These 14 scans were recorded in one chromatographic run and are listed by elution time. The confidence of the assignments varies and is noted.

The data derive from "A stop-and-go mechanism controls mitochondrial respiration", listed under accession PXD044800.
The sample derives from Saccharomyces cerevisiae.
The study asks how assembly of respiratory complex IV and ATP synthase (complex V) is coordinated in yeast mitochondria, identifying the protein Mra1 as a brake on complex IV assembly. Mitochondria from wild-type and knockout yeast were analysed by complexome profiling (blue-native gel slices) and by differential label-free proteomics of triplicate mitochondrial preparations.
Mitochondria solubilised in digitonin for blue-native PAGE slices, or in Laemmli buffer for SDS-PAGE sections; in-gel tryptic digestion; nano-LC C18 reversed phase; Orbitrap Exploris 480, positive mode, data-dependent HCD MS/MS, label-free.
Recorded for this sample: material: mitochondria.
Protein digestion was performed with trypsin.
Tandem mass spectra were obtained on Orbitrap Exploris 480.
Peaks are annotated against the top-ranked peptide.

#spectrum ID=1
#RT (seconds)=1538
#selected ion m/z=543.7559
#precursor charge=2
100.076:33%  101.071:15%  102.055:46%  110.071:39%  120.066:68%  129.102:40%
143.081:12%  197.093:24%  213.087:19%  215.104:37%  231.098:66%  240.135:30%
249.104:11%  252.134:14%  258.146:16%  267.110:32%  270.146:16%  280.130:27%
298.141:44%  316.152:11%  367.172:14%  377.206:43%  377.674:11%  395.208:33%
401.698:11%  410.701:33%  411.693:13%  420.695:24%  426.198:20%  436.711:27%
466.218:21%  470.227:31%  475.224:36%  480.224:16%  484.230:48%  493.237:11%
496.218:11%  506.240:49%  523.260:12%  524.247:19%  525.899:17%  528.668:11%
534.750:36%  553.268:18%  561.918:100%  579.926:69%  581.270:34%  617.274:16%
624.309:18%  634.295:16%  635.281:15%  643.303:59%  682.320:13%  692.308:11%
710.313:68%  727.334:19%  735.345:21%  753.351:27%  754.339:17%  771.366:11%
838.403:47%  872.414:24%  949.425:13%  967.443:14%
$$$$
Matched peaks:
- a1, 100.08
- immonium Q, 101.07
- y1-H2O, 102.06
- immonium H, 110.07
- y1, 120.07
- b2-H2O, 197.09
- b2, 215.10
- y2-H2O, 231.10
- int. EK-H2O, 240.14
- y2, 249.10
- int. EK, 258.15
- int. HE, 267.11
- b3-H2O, 298.14
- b3, 316.15
- int. TQH, 367.17
- y3, 377.21
- y6-NH3++, 377.67
- int. HEK, 395.21
- b7-H2O++, 410.70
- b4-H2O, 426.20
- y7++, 436.71
- b8-H2O++, 475.22
- y8++, 480.22
- b8++, 484.23
- int. TQHE, 496.22
- y4, 506.24
- int. QHEK, 523.26
- int. HEKE, 524.25
- parent-H2O++, 534.75
- b5, 581.27
- y5, 643.30
- a6, 682.32
- b6-H2O, 692.31
- b6, 710.31
- y6-H2O, 753.35
- y6-NH3, 754.34
- y6, 771.37
- b7, 838.40
- y7, 872.41
- b8-H2O, 949.43
- b8, 967.44
Putative peptide: [+27.9949]-VSTQHEKET
Match probability: 90%
Modifications: formylation on the N-terminus
Measured neutral mass: 1085.497 Da

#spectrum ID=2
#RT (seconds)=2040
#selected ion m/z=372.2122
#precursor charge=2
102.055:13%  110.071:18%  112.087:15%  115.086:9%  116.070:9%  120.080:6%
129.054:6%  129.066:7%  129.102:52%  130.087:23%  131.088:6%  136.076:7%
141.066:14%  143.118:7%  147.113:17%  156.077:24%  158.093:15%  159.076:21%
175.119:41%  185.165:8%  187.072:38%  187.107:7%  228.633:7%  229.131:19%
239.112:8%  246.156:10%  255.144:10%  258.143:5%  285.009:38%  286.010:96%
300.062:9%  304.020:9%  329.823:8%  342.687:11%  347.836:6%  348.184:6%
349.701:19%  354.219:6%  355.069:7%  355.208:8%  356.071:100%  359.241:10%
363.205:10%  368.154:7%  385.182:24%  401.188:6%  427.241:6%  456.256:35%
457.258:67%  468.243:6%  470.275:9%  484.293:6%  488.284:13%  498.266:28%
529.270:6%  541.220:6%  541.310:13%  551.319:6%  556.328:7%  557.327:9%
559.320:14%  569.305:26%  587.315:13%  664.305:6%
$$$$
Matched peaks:
- immonium R-NH3, 112.09
- y1-NH3, 158.09
- y1, 175.12
- y4-NH3++, 228.63
- y2-NH3, 229.13
- y2, 246.16
- y3, 359.24
- parent-H2O++, 363.21
- b4-NH3, 368.15
- b4, 385.18
- y4-NH3, 456.26
- a5, 470.28
- b5, 498.27
- a6, 541.31
- b6, 569.31
Putative peptide: [+27.9949]-GGKNLAR
Match probability: 85%
Modifications: formylation on the N-terminus
Measured neutral mass: 742.410 Da

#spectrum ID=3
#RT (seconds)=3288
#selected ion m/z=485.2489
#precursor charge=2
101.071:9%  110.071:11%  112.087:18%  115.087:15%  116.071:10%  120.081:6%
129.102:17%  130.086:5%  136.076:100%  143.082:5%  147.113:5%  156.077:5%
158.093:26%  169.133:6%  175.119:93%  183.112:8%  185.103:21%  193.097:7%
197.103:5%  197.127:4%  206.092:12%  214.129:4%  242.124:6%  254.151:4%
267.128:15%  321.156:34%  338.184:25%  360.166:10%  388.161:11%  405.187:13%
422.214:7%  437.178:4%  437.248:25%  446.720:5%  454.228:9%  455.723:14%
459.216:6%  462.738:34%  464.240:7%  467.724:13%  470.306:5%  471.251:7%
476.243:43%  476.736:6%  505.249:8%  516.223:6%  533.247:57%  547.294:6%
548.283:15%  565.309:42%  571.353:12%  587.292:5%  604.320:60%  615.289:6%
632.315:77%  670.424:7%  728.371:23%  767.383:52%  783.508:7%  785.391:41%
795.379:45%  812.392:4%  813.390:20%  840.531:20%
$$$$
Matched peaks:
- immonium Q, 101.07
- immonium R-NH3, 112.09
- immonium Y, 136.08
- y1-NH3, 158.09
- y1, 175.12
- b1, 185.10
- a2, 214.13
- b2, 242.12
- b4++, 267.13
- y2-NH3, 321.16
- y2, 338.18
- b3-NH3, 388.16
- b3, 405.19
- y3, 437.25
- parent-H2O++, 476.24
- parent-NH3++, 476.74
- a4, 505.25
- b4-NH3, 516.22
- b4, 533.25
- y4-H2O, 547.29
- y4-NH3, 548.28
- y4, 565.31
- a5, 604.32
- b5-NH3, 615.29
- b5, 632.32
- y5, 728.37
- a6, 767.38
- y6, 785.39
- b6, 795.38
Putative peptide: [+27.9949]-RGYQVYR
Match probability: 90%
Modifications: formylation on the N-terminus
Measured neutral mass: 968.483 Da

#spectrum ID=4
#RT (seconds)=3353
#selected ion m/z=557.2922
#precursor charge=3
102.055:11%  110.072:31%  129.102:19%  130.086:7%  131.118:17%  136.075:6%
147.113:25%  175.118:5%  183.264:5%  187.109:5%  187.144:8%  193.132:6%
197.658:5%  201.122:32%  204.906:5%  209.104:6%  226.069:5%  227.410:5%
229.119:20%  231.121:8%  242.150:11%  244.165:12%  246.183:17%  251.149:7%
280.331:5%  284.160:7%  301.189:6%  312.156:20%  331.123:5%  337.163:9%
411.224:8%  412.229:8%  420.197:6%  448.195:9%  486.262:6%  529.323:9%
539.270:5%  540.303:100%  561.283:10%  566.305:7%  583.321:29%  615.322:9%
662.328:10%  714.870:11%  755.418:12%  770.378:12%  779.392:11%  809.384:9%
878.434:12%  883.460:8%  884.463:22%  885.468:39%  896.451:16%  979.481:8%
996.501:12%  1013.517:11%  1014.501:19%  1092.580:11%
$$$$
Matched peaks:
- immonium E, 102.06
- immonium H, 110.07
- y1-H2O, 129.10
- y1-NH3, 130.09
- y1, 147.11
- b2, 242.15
- y2, 244.17
- y3-NH3, 284.16
- y3, 301.19
- int. AQH, 337.16
- y5, 486.26
- b5-NH3, 561.28
- y6-NH3, 566.31
- y6, 583.32
- y12++, 615.32
- y14++, 714.87
- y15-NH3++, 770.38
- y9-H2O, 878.43
- y9, 896.45
- y10, 979.48
- y11, 1092.58
Putative peptide: LQAQHLT[-18.0106]PSEPNAGPK
Match probability: 70%
Not ruled out: LQAQHLTPS[-18.0106]EPNAGPK, probability 10%; LQAQHLTPSE[-18.0106]PNAGPK, probability 10%
These differ only in where the modification sits.
Measured neutral mass: 1668.855 Da

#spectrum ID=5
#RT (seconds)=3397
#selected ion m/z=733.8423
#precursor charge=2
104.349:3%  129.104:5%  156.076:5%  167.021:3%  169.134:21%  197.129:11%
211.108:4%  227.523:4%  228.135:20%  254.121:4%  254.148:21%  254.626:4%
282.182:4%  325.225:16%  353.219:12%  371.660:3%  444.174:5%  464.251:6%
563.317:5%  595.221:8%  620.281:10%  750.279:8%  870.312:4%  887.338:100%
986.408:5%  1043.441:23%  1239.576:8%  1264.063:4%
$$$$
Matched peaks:
- y1, 156.08
- int. PV-CO, 169.13
- int. PV, 197.13
- b2-NH3, 211.11
- b2, 228.14
- int. PVG, 254.15
- int. PVGV, 353.22
- y7++, 444.17
- b5-NH3, 464.25
- b6-NH3, 563.32
- y11++, 620.28
- y7-NH3, 870.31
- y7, 887.34
- y8, 986.41
- y9, 1043.44
Putative peptide: LNPVGVPNDDH[+15.9949]HH
Match probability: 15%
Not ruled out: LNPVGVPNDDHH[+15.9949]H, probability 15%; LNPVGVP[+15.9949]NDDHHH, probability 10%
These differ only in where the modification sits.
Measured neutral mass: 1465.670 Da

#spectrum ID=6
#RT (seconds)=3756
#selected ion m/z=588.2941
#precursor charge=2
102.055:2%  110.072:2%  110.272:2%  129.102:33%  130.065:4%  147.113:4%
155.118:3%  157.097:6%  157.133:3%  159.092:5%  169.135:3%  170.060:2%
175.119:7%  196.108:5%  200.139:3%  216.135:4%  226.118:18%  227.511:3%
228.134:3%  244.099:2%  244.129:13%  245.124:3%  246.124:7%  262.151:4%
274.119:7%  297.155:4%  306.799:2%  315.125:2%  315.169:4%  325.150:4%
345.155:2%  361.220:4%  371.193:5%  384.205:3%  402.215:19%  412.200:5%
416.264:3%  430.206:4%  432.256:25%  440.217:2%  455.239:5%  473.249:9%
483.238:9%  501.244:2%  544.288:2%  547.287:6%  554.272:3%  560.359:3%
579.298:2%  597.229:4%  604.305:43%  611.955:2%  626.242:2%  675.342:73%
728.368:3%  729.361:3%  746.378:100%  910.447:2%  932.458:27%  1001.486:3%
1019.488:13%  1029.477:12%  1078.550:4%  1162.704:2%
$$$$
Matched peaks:
- a1, 129.10
- immonium W, 159.09
- y1, 175.12
- a2, 216.14
- b2-H2O, 226.12
- b2, 244.13
- y2-NH3, 245.12
- int. SW-CO, 246.12
- y2, 262.15
- int. SW, 274.12
- int. SWA, 345.16
- y3, 361.22
- a3, 402.22
- b3-H2O, 412.20
- b3, 430.21
- y4, 432.26
- a4, 473.25
- b4-H2O, 483.24
- b4, 501.24
- y5, 547.29
- b5-H2O, 554.27
- y6, 604.31
- y7, 675.34
- y8-H2O, 728.37
- y8, 746.38
- y9, 932.46
- y10, 1019.49
Putative peptide: K[+27.9949]SWAAGDAVSR
Match probability: 70%
Not ruled out: [+27.9949]-KSWAAGDAVSR, probability 20%
These differ only in where the modification sits.
Measured neutral mass: 1174.574 Da

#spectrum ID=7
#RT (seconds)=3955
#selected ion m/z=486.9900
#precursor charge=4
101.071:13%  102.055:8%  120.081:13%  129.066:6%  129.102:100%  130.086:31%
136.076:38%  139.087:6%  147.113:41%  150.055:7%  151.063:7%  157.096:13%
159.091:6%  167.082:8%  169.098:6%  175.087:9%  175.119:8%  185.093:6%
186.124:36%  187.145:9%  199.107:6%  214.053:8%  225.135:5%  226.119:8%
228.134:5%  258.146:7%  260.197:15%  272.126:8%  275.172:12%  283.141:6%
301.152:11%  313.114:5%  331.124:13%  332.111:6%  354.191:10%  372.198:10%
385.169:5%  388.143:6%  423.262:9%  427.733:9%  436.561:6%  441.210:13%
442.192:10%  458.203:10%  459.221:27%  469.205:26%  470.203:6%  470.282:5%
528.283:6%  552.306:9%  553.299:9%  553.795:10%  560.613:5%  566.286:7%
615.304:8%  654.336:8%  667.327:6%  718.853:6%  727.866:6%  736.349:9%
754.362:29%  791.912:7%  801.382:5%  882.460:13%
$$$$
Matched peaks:
- immonium Q, 101.07
- immonium E, 102.06
- y1-H2O, 129.10
- y1-NH3, 130.09
- immonium Y, 136.08
- y1, 147.11
- immonium W, 159.09
- b2-CH4SO, 185.09
- y2, 260.20
- int. SDE, 332.11
- y3, 423.26
- y12+++, 528.28
- y4, 552.31
- y9-H2O++, 553.30
- y9-NH3++, 553.80
- y13+++, 566.29
- y14+++, 615.30
- y10-H2O++, 654.34
- y5, 667.33
- y11-H2O++, 718.85
- y11++, 727.87
- y6-H2O, 736.35
- y6, 754.36
- y12++, 791.91
- y7, 882.46
Putative peptide: TM[+15.9949]NKEW[+15.9949]QLKSDEYLK
Match probability: 70%
Measured neutral mass: 1943.931 Da

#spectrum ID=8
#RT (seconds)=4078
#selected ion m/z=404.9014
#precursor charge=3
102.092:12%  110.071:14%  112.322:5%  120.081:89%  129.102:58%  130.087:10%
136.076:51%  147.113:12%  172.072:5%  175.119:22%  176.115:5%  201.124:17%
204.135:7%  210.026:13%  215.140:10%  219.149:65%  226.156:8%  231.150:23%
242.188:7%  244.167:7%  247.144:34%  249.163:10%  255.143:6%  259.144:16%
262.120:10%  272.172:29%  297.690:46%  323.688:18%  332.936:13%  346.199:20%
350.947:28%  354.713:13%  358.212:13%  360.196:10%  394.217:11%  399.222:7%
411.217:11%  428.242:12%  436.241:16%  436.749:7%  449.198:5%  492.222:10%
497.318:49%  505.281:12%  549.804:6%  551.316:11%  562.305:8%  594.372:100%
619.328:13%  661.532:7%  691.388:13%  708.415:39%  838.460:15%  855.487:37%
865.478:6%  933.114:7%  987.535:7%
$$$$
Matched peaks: -
Putative peptide: no reliable match
Measured neutral mass: 1211.682 Da

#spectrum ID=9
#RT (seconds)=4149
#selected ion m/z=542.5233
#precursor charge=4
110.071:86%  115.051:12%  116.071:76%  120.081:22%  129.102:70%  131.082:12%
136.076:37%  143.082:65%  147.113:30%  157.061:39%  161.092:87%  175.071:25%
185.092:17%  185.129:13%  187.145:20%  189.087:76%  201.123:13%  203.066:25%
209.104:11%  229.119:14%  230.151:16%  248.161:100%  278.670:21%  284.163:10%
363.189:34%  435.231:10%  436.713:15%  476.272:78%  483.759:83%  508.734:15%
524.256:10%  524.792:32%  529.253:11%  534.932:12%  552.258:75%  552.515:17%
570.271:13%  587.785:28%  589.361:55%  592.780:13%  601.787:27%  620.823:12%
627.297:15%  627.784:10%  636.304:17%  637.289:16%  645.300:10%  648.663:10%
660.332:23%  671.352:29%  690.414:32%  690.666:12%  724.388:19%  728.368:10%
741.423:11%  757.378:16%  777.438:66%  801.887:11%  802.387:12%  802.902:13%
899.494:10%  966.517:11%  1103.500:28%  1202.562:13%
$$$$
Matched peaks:
- y2-NH3++, 116.07
- y1-H2O, 129.10
- y1, 147.11
- a2, 161.09
- b2, 189.09
- y2-H2O, 230.15
- y2, 248.16
- y3, 363.19
- y4, 476.27
- y5, 589.36
- b13-H2O++, 637.29
- y19+++, 660.33
- y7, 777.44
Putative peptide: STPSKDSNKN[+0.9840]GSSVSTILDTK
Match probability: 75%
Not ruled out: STPSKDSN[+0.9840]KNGSSVSTILDTK, probability 15%
Measured neutral mass: 2166.064 Da

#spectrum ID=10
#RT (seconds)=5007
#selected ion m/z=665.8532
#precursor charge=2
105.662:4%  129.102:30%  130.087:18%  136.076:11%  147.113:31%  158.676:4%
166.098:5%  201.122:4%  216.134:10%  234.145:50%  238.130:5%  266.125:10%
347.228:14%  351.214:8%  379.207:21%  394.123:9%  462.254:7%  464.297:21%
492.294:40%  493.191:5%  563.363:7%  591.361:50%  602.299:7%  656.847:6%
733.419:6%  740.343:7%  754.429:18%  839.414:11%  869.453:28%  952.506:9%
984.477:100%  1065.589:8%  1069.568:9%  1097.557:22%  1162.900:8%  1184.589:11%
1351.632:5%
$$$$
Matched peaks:
- y1-H2O, 129.10
- y1-NH3, 130.09
- immonium Y, 136.08
- y1, 147.11
- int. LS, 201.12
- y2-H2O, 216.13
- y2, 234.15
- a2, 238.13
- b2, 266.13
- y3, 347.23
- a3, 351.21
- b3, 379.21
- int. YDD, 394.12
- y4, 462.25
- a4, 464.30
- b4, 492.29
- int. VYDD, 493.19
- a5, 563.36
- b5, 591.36
- parent-H2O++, 656.85
- y6, 740.34
- b6, 754.43
- y7, 839.41
- b7, 869.45
- y8, 952.51
- b8, 984.48
- y9, 1065.59
- a9, 1069.57
- b9, 1097.56
- b10, 1184.59
Putative peptide: [+57.0215]-HALIVYDDLSK
Match probability: 50%
Not ruled out: H[+57.0215]ALIVYDDLSK, probability 25%
These differ only in where the modification sits.
Measured neutral mass: 1329.692 Da

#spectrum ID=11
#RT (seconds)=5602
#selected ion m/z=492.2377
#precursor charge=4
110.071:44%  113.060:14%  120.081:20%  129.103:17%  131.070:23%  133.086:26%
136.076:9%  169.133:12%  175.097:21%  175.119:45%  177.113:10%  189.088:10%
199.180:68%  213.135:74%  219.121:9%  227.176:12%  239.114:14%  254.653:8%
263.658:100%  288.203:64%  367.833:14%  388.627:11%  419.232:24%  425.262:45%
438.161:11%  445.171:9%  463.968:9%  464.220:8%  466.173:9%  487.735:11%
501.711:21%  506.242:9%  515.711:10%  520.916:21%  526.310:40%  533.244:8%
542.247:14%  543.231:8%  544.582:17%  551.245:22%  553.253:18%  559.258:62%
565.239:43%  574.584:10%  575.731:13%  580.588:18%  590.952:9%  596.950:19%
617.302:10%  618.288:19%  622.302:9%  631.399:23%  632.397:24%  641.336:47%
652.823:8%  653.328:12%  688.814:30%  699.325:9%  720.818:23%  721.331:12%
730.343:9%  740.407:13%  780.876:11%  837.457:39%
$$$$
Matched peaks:
- immonium H, 110.07
- y1, 175.12
- int. TS, 189.09
- a2, 199.18
- y3++, 213.14
- b2, 227.18
- int. TH, 239.11
- y4-H2O++, 254.65
- y4++, 263.66
- y2, 288.20
- y7++, 419.23
- y3, 425.26
- y16++++, 463.97
- y16++++ M+1, 464.22
- parent-H2O++++, 487.74
- y4, 526.31
- y14+++, 542.25
- y15+++, 580.59
- y16+++, 618.29
- y5, 641.34
- y6, 740.41
- y7, 837.46
Putative peptide: LLDTDTSM[+15.9949]VVPVDTHIR and a calcium ion in place of two protons (+37.947 Da), position not fixed by the fragments
Match probability: 90%
Measured neutral mass: 1964.922 Da

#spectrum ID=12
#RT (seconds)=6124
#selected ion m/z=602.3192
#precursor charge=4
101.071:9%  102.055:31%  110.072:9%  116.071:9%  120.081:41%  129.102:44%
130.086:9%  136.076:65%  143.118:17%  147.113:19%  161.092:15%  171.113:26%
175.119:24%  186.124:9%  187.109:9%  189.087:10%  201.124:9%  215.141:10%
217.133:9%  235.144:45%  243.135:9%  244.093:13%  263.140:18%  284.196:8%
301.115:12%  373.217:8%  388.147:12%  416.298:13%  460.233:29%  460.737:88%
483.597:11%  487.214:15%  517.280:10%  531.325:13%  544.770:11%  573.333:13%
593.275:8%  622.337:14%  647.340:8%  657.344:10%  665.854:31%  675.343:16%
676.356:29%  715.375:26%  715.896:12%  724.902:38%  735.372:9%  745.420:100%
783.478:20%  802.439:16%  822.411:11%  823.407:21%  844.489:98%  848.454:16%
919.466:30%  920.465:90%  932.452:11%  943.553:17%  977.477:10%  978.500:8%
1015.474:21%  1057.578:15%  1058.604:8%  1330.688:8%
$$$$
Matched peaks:
- immonium E, 102.06
- immonium Y, 136.08
- y1, 175.12
- a2, 235.14
- b2, 263.14
- int. GEN, 301.12
- y6++, 373.22
- int. SGEN, 388.15
- y3, 416.30
- y4, 531.33
- y11++, 622.34
- y12-NH3++, 657.34
- y12++, 665.85
- b12++, 675.34
- y13++, 715.38
- b6, 735.37
- y6, 745.42
- b15-H2O++, 822.41
- y7, 844.49
- b7, 848.45
- y8, 943.55
- b8, 977.48
- y12, 1330.69
Putative peptide: VYTKENLEVSGENVVE[+14.0157]ADLKR
Match probability: 85%
Modifications: methylation on E16
Measured neutral mass: 2405.248 Da

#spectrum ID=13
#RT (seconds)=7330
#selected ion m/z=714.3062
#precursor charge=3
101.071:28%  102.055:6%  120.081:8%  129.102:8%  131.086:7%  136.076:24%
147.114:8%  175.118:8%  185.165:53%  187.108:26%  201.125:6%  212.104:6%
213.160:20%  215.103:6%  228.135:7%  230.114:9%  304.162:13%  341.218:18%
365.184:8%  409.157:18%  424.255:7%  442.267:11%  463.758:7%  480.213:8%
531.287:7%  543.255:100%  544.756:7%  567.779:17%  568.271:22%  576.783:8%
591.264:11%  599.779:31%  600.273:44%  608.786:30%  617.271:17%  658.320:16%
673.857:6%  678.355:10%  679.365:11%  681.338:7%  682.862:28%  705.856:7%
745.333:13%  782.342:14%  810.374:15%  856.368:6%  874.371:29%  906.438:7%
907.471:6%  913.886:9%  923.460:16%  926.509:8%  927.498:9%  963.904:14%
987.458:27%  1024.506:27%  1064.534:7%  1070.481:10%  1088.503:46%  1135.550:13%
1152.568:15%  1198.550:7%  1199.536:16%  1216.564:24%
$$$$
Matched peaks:
- immonium E, 102.06
- immonium F, 120.08
- y1, 175.12
- a2, 187.11
- b2, 215.10
- y2, 304.16
- y6, 782.34
- y15++, 963.90
Putative peptide: DVTTFLNWC[+57.0215]AEPEHDER plus a sodium ion in place of a proton (+21.982 Da), site not determined
Match probability: 30%
Measured neutral mass: 2139.897 Da

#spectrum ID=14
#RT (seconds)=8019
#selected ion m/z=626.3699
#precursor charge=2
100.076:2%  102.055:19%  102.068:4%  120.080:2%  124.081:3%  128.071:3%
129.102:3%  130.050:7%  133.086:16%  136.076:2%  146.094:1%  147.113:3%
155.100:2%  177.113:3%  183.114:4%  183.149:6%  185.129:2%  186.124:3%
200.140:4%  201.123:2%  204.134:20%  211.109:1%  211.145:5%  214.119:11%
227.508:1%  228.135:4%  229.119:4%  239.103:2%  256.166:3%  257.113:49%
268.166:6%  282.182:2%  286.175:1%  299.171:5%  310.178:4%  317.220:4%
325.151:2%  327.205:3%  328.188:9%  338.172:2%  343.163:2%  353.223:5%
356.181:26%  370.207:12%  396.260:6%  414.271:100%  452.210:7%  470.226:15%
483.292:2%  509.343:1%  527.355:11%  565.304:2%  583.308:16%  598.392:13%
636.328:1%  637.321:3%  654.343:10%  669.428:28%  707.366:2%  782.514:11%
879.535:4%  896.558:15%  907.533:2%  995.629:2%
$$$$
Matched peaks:
- a1, 100.08
- immonium E, 102.06
- b1, 128.07
- y1-H2O, 129.10
- y1, 147.11
- int. IP-CO, 183.15
- int. LA, 185.13
- y2-H2O, 186.12
- int. NL-CO, 200.14
- y2, 204.13
- int. IP, 211.15
- int. VN, 214.12
- int. NL, 228.14
- a2, 229.12
- b2-H2O, 239.10
- int. LAA, 256.17
- b2, 257.11
- int. PLG, 268.17
- int. AIP, 282.18
- int. NLA, 299.17
- y3, 317.22
- int. EVN-H2O, 325.15
- int. VNL, 327.21
- a3, 328.19
- b3-H2O, 338.17
- int. EVN, 343.16
- b3, 356.18
- int. NLAA, 370.21
- y4-H2O, 396.26
- y4, 414.27
- b4-H2O, 452.21
- b4, 470.23
- y5, 527.36
- b5-H2O, 565.30
- b5, 583.31
- y6, 598.39
- b6-NH3, 637.32
- b6, 654.34
- y7, 669.43
- b7-H2O, 707.37
- y8, 782.51
- y9-NH3, 879.54
- y9, 896.56
- y10, 995.63
Putative peptide: [+27.9949]-VEVNLAAIPLGK
Match probability: 85%
Modifications: formylation on the N-terminus
Measured neutral mass: 1250.725 Da